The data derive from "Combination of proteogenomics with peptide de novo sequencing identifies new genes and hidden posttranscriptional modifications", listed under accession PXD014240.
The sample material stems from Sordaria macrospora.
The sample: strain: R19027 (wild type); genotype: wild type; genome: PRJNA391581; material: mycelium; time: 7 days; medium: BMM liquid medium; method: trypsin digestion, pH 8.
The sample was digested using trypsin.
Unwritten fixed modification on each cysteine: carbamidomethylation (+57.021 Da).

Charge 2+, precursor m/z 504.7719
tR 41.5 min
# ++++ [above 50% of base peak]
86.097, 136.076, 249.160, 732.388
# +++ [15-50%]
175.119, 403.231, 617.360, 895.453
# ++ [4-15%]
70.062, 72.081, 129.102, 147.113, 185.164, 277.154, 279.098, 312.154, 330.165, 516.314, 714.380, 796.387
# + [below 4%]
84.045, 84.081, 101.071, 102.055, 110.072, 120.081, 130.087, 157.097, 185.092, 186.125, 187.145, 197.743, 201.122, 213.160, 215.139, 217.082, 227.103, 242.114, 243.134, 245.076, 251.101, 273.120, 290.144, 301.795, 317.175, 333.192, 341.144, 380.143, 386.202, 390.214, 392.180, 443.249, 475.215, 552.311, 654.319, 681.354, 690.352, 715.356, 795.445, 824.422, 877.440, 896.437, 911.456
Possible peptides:
* LYDTLIDR (confidence 99%)
Modified residues: none
Elemental formula: C45H73N11O15
Error: +0.5 ppm
Intensity explained: 84%
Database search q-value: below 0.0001
Source protein: HECT-type E3 ubiquitin transferase (SMACR_06263, A0A8S8ZDN5)
Precursor neutral mass: 1007.529 Da
Residues the ladder does not order: none
Fragment matches: y1 at 175.119; y2 at 290.144; y3 at 403.231; y4 at 516.314; y5 at 617.360; y6 at 732.388; y7 at 895.453; b2 at 277.154; b3 at 392.180; y2-NH3 at 273.120; y3-NH3 at 386.202; y6-H2O at 714.380; y6-NH3 at 715.356; y7-H2O at 877.440; b4-H2O at 475.215; a2 at 249.160; TL-CO internal at 187.145; TL internal at 215.139; DT internal at 217.082; YD-CO internal at 251.101; YD internal at 279.098; DTL-H2O internal at 312.154; DTL internal at 330.165; YDT internal at 380.143; DTLI internal at 443.249; Imm-L/I at 86.097; Imm-Y at 136.076